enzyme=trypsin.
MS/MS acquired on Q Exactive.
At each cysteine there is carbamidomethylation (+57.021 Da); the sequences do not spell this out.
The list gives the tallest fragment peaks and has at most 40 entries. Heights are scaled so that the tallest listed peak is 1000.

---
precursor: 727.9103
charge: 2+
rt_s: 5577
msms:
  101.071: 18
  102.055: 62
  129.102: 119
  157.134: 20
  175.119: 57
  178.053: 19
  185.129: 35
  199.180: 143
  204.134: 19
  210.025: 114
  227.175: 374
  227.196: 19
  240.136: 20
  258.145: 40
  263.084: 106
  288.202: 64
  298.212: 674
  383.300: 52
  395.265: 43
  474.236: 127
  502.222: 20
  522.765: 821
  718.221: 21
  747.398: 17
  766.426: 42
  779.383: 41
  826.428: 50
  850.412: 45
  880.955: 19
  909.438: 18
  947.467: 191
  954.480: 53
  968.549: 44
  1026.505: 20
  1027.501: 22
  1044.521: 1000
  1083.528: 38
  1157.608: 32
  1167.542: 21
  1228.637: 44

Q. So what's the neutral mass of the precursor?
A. Take the m/z, subtract 1.00728, multiply what remains by 2, and you get 1453.806 Da.

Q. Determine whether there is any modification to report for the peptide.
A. The answer is no.

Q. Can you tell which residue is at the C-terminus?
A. R, that is, arginine.

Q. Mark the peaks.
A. {"int. IA-CO": 157.134, "y1+": 175.119, "int. IA": 185.129, "a2+": 199.180, "b2+": 227.175, "b3+": 298.212, "int. IALP": 395.265, "y10++": 474.236, "y11++": 522.765, "y8+": 779.383, "y9+": 850.412, "y10+": 947.467, "y11-H2O+": 1026.505, "y11-NH3+": 1027.501, "y11+": 1044.521, "y12+": 1157.608, "y13+": 1228.637}

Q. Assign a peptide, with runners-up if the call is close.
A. LIALPPAGGNAGTFR
Estimated confidence: 99%

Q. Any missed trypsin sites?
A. The peptide contains none.

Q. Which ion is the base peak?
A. The peak at m/z 1044.521 comes from y11+, that is, the last 11 residues (PPAGGNAGTFR), charge 1+.

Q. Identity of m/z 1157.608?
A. For m/z 1157.608, the assignment is y12+: the last 12 residues (LPPAGGNAGTFR), charge 1+.

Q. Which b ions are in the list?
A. b2 and b3.